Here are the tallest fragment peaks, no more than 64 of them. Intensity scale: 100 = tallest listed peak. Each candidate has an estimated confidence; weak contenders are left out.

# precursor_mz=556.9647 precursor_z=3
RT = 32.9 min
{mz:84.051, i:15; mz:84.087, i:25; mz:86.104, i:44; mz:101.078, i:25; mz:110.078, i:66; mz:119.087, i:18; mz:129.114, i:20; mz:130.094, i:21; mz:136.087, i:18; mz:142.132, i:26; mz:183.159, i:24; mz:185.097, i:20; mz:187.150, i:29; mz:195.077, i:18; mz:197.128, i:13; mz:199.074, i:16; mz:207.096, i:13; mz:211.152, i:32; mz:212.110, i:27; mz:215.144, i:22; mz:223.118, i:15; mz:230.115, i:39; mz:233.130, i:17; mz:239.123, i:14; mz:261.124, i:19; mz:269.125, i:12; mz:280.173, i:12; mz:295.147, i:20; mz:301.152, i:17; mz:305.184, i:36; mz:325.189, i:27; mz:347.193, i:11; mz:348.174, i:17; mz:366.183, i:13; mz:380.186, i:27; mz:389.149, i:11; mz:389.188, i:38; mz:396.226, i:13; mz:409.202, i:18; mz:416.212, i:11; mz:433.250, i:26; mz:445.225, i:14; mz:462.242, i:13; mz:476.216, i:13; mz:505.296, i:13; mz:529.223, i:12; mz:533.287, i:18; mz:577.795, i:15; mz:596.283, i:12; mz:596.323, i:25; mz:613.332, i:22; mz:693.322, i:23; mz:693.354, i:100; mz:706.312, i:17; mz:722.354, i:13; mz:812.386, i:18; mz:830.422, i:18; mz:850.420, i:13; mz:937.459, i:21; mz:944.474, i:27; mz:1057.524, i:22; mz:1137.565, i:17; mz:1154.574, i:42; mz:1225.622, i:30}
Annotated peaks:
197.128	b2-H2O
301.152	internal TQA
305.184	y3
396.226	internal APIN
416.212	y4-NH3
462.242	internal PINH
476.216	internal PYQS
577.795	y10 2+
613.332	y11 2+
693.354	y6
830.422	y7
944.474	y8
1057.524	y9
1137.565	y10-NH3
1154.574	y10
1225.622	y11
Potential peptides: {"LTTQAPINHPYQSAK": 0.70, "LTAQTPINHPYQSAK": 0.25}
The fragments do not clearly separate these candidates.
Observed mass: 1667.872 Da

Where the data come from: Digestion enzyme: trypsin.